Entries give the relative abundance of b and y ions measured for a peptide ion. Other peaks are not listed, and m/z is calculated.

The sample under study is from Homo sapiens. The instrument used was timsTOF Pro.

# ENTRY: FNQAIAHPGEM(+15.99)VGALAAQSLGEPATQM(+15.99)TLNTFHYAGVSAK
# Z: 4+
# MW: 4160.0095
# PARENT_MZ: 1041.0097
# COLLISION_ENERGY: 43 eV
mass/charge INTENSITY   Ion
===================================
305.182     92          y3
645.336     28          b6
720.340     100         b14^2+
776.882     86          b15^2+
812.401     47          b16^2+
976.980     43          y18^2+
1012.007    64          b20^2+
1040.518    46          b21^2+
1070.012    48          y20^2+
1080.547    28          y10
1126.554    18          y21^2+
1170.070    47          y22^2+

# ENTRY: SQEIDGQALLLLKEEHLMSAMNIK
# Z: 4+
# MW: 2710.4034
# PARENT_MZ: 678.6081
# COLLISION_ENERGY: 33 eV
mass/charge INTENSITY   Ion
===================================
216.098     88          b2
345.140     55          b3
458.225     35          b4
505.280     26          y4
576.317     24          y5
587.291     80          y10^2+
630.273     52          b6
663.349     68          y6
794.390     10          y7
828.944     90          y14^2+
829.369     49          b8
885.486     61          y15^2+
977.547     100         y17^2+
1070.087    70          y19^2+

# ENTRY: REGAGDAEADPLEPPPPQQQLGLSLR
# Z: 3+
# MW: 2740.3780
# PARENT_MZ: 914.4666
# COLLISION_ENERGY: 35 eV
mass/charge INTENSITY   Ion
===================================
375.235     36          y3
393.745     42          y7^2+
486.704     44          b10^2+
545.341     50          y5
586.258     39          b6
591.773     26          b12^2+
656.294     76          b13^2+
657.295     27          b7
658.425     47          y6
667.383     50          y12^2+
715.909     100         y13^2+
780.431     29          y14^2+
885.499     74          y16^2+
914.429     46          b18^2+
972.402     21          b10
1127.540    34          b22^2+
1139.653    46          y10
1182.539    7           b12
1311.581    34          b13
1408.634    36          b14